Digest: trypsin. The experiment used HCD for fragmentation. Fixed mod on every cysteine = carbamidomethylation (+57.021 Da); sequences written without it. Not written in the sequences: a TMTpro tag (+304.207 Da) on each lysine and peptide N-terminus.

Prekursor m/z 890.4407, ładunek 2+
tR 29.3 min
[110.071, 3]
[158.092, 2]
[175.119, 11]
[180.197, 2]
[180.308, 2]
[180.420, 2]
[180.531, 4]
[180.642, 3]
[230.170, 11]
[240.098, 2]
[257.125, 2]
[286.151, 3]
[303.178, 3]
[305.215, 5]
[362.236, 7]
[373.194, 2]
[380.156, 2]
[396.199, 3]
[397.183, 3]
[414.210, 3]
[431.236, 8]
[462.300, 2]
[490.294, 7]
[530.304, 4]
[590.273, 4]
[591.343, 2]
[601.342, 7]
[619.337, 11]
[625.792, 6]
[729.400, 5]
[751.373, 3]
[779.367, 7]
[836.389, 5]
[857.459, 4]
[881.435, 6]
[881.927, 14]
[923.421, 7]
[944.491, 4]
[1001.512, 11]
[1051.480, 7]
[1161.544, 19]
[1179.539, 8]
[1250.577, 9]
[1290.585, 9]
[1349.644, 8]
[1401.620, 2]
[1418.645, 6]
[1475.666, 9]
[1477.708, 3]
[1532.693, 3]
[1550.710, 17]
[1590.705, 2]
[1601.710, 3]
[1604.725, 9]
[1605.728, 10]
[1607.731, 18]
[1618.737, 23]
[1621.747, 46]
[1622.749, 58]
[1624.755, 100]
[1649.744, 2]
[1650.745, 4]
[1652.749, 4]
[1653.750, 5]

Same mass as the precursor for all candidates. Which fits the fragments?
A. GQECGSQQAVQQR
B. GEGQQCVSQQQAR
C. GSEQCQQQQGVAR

A = GQECGSQQAVQQR.

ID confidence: high
Explained peaks:
  175.12 y1+
  303.18 y2+
  431.24 y3+
  530.30 y4+
  601.34 y5+
  729.40 y6+
  857.46 y7+
  944.49 y8+
  1001.51 y9+
  1161.54 y10+
  1290.59 y11+
  1418.65 y12+
  362.24 b1+
  490.29 b2+
  619.34 b3+
  779.37 b4+
  836.39 b5+
  923.42 b6+
  1051.48 b7+
  1179.54 b8+
  1250.58 b9+
  1349.64 b10+
  1477.71 b11+
  158.09 y1-NH3+
  286.15 y2-NH3+
  414.21 y3-NH3+
  1401.62 y12-NH3+
  462.30 a2+
  591.34 a3+
  751.37 a4+
  881.44 parent-H2O++
  881.93 parent-NH3++
  305.22 cleaved tag